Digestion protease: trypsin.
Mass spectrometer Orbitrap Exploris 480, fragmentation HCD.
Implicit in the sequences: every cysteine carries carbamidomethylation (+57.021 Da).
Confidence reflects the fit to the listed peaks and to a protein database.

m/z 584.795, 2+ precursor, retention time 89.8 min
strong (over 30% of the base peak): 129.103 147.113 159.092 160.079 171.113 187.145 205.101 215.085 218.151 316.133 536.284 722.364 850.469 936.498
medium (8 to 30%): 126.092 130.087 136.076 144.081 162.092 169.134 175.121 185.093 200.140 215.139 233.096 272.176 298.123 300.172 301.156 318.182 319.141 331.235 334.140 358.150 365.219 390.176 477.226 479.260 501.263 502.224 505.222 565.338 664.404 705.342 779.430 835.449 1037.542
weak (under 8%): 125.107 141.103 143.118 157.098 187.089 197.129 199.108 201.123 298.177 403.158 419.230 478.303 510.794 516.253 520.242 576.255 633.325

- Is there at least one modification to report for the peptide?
  Negative.

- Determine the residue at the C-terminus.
  Residue: lysine (K).

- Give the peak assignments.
  y1: 147.113
y2: 218.151
y3: 365.219
y4: 479.260
y5: 536.284
y6: 722.364
y7: 835.449
y8: 936.498
y9: 1037.542
b2: 233.096
b3: 334.140
y1-H2O: 129.103
y1-NH3: 130.087
y2-H2O: 200.140
y2-NH3: 201.123
y6-NH3: 705.342
b2-H2O: 215.085
b3-H2O: 316.133
a2: 205.101
int TL-CO: 187.145
int TL-H2O: 197.129
int TL: 215.139
int LW-CO: 272.176
int LW: 300.172
int GNF: 319.141
int WGN: 358.150
int GNFA: 390.176
int WGNF: 505.222
imm W: 159.092

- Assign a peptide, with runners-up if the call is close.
  MTTLWGNFAK, confident